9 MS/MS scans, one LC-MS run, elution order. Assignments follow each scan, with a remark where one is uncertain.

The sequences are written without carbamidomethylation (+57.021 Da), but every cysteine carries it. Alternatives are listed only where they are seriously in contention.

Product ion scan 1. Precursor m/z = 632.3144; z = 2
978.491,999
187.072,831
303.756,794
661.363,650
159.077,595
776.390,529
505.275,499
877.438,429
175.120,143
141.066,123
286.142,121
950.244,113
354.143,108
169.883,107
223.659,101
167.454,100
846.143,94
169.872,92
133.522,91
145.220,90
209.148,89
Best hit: DAVTTDGVQTTR
Probability: 0.99
Peptide ends: one end was not made by the enzyme
Order not fixed by the main ion series: D1-A2, G7-V8, Q9-T11
Identified fragments: 978.49 y9 | 187.07 b2 | 661.36 y6 | 159.08 a2 | 776.39 y7 | 505.28 y4 | 877.44 y8 | 175.12 y1 | 286.14 b3

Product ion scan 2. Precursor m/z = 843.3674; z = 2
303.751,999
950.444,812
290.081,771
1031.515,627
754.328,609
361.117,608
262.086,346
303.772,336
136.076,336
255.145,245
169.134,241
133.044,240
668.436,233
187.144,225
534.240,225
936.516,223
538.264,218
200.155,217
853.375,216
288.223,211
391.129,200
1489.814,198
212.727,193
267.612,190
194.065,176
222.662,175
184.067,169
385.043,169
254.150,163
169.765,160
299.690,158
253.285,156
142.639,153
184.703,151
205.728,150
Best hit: ITCEACPVGYEEEK via the M+1 peak
Probability: 0.60
Identified fragments: 950.44 y8 | 754.33 y6 | 361.12 internal-CEA | 136.08 imm Y | 133.04 imm C(cam) | 187.14 a2 | 534.24 y4 | 391.13 internal-TCE | 254.15 internal-PVG

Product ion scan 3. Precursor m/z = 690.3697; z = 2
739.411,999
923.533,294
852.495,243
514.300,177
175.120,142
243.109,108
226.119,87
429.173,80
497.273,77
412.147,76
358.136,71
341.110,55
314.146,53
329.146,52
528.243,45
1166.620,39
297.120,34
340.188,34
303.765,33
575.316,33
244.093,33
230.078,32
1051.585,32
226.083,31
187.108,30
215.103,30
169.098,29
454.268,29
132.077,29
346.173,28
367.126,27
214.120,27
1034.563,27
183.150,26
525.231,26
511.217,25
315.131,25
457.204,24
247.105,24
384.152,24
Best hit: VNN(+0.98)QALPQPIER
Probability: 0.90
Close rivals: VN(+0.98)NQALPQPIER - 0.05
The site of the modification is ambiguous.
Order not fixed by the main ion series: V1-N2, P7-Q8, P9-E11
Identified fragments (best match): 739.41 y6 | 923.53 y8 | 852.50 y7 | 514.30 y4 | 175.12 y1 | 226.12 internal-PQ | 429.17 internal-NN(+0.98)QA | 497.27 y4-17 | 358.14 internal-NN(+0.98)Q | 329.15 b3 | 528.24 b5 | 1166.62 y10 | 340.19 internal-PIE | 244.09 internal-N(+0.98)Q | 230.08 internal-NN(+0.98) | 1051.59 y9 | 214.12 b2 | 1034.56 y9-17 | 511.22 b5-17 | 315.13 internal-N(+0.98)QA | 457.20 b4

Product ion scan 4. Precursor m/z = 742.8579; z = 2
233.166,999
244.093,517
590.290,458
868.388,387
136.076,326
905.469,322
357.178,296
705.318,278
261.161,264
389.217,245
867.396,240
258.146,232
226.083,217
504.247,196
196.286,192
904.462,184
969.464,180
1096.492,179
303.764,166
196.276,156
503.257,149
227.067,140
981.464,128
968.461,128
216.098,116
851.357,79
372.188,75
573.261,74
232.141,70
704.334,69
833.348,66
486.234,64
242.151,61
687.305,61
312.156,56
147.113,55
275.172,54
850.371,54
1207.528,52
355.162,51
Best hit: FLQDIYN(+0.98)SNNQK
Probability: 0.95
Species: Equus caballus
Order not fixed by the main ion series: F1-L2
Identified fragments: 233.17 a2 | 244.09 internal-QD | 590.29 y5 | 868.39 y7 | 136.08 imm Y | 357.18 internal-LQD | 705.32 y6 | 261.16 b2 | 389.22 b3 | 258.15 y2-17 | 504.25 b4 | 1096.49 b9 | 503.26 y4 | 981.46 y8 | 216.10 internal-QD-28 | 851.36 y7-17 | 372.19 b3-17 | 573.26 y5-17 | 486.23 b4-18 | 242.15 internal-LQ | 687.31 y6-18 | 147.11 y1 | 275.17 y2 | 850.37 y7-18 | 1207.53 y10-17

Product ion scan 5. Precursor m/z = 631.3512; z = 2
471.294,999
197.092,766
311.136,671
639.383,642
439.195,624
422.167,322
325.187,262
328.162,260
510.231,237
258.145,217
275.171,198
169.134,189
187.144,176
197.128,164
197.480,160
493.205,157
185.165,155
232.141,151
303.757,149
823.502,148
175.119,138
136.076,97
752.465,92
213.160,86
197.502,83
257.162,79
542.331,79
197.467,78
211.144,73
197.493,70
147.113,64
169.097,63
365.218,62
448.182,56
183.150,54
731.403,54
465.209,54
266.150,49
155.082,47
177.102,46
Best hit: VN(-17.03)NQALPAPVQK
Probability: 0.60
Close rivals: VNNQ(-17.03)ALPAPVQK - 0.10
The site of the modification is ambiguous.
Identified fragments (best match): 471.29 y4 | 197.09 b2 | 311.14 b3 | 639.38 y6 | 439.20 b4 | 422.17 b4-17 | 325.19 internal-PVQ | 510.23 b5 | 258.15 y2-17 | 275.17 y2 | 169.13 internal-PV-28 | 197.13 internal-PV | 493.21 b5-17 | 823.50 y8 | 752.47 y7 | 257.16 y2-18 | 542.33 y5 | 211.14 internal-LP | 147.11 y1 | 169.10 a2 | 365.22 internal-PAPV | 183.15 internal-LP-28 | 266.15 internal-PAP

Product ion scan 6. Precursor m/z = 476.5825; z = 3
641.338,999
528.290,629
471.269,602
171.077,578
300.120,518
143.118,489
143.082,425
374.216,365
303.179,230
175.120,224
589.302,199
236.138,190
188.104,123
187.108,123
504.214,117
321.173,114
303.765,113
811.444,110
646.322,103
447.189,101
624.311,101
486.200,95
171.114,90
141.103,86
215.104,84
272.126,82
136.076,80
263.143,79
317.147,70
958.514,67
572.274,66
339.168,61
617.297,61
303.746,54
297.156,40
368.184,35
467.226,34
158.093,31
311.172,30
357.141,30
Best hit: GLP(+15.99)GEFGLP(+15.99)GPAGAR
Probability: 0.65
Identified fragments: 641.34 y7 | 528.29 y6 | 471.27 y5 | 171.08 internal-P(+15.99)G | 300.12 internal-P(+15.99)GE | 143.12 a2 | 143.08 internal-P(+15.99)G-28 | 374.22 y4 | 303.18 y3 | 175.12 y1 | 589.30 a6 | 236.14 y5^2+ | 504.21 internal-P(+15.99)GEFG | 321.17 y7^2+ | 811.44 y9 | 447.19 internal-P(+15.99)GEF | 624.31 y7-17 | 171.11 b2 | 958.51 y10 | 339.17 internal-P(+15.99)GPA | 617.30 b6 | 297.16 internal-PAGA | 467.23 internal-P(+15.99)GPAGA | 158.09 y1-17

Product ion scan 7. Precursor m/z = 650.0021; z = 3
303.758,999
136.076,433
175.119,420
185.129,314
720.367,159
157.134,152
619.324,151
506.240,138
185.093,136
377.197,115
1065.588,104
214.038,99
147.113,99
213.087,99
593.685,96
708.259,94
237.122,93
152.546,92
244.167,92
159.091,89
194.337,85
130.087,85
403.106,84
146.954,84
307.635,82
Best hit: LALPETGELDSTTLEAMR via the M+1 peak
Probability: 0.90
Order not fixed by the main ion series: L1-A2, L3-T12, A16-M17
Identified fragments: 175.12 y1 | 185.13 b2 | 720.37 y6 | 157.13 a2 | 619.32 y5 | 506.24 y4 | 377.20 y3

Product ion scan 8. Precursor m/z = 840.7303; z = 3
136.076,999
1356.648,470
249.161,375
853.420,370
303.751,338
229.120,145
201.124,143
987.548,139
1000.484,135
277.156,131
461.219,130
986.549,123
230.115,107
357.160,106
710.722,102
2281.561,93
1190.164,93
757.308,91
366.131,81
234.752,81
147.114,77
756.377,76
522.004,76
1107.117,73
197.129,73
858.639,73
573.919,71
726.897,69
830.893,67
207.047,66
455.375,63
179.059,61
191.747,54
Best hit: LYTQDGNADGKPCVFPFTFEGR via the M+1 peak
Probability: 0.60
Identified fragments: 136.08 imm Y | 1356.65 y11 | 249.16 a2 | 853.42 y7 | 1000.48 y8 | 277.16 b2 | 230.12 internal-TQ | 357.16 internal-PCV | 756.38 y6

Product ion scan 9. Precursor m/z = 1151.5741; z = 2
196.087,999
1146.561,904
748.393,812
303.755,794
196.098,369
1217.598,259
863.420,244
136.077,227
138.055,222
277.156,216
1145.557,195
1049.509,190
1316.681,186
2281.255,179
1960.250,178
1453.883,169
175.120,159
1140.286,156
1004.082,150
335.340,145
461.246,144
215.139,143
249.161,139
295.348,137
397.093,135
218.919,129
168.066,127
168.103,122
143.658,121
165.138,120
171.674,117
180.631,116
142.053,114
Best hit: LYITTCSFVAPWN(+0.98)SLSSAQR
Probability: 0.90
Species: Equus caballus
Order not fixed by the main ion series: L1-Y2, I3-F8, S14-S16, S17-Q19
Identified fragments: 1146.56 y10 | 748.39 y7 | 1217.60 y11 | 863.42 y8 | 136.08 imm Y | 277.16 b2 | 1049.51 y9 | 1316.68 y12 | 175.12 y1 | 461.25 y4 | 215.14 internal-IT | 249.16 a2

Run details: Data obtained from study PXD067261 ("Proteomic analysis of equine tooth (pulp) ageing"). Taxonomy: Equus caballus. The sample: material: dental pulp of cheek tooth; extract: guanidine hydrochloride extract. Proteolysis: trypsin. The instrument was Q Exactive HF.